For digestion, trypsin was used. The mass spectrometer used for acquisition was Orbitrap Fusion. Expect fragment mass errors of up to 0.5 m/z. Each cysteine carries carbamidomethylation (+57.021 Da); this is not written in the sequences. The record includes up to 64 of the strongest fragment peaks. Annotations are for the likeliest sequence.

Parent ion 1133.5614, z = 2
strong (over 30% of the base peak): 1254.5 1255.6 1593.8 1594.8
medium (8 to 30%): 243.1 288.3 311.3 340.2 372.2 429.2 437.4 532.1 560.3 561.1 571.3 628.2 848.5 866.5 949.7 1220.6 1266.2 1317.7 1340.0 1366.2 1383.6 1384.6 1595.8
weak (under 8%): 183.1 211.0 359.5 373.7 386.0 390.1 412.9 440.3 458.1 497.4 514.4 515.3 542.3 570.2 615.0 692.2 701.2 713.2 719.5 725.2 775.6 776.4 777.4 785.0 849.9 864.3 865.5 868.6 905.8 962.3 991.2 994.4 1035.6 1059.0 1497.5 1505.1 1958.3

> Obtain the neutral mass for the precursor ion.
That works out to 2265.108 Da: (m/z − 1.00728) × 2.

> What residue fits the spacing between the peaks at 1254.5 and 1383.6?
The gap is 129.1, which matches glutamate (E), residue mass 129.0.

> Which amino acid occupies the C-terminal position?
R, arginine.

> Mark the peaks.
b2 (243.1), y2 (288.3), b3 (372.2), y3-NH3 (386.0), a5 (532.1), b5-H2O (542.3), b5 (560.3), y9 2+ (628.2), y10 2+ (692.2), y6-NH3 (848.5), b8-NH3 (866.5), y9 (1254.5), y9 13C (1255.6), y10 (1383.6), y10 13C (1384.6), y12 (1593.8)

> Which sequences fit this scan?
IEEMGLPIEPYEWYLDLR
Certainty: confident, 99%
Close rivals: none in contention

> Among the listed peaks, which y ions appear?
y2, y9, y10 and y12.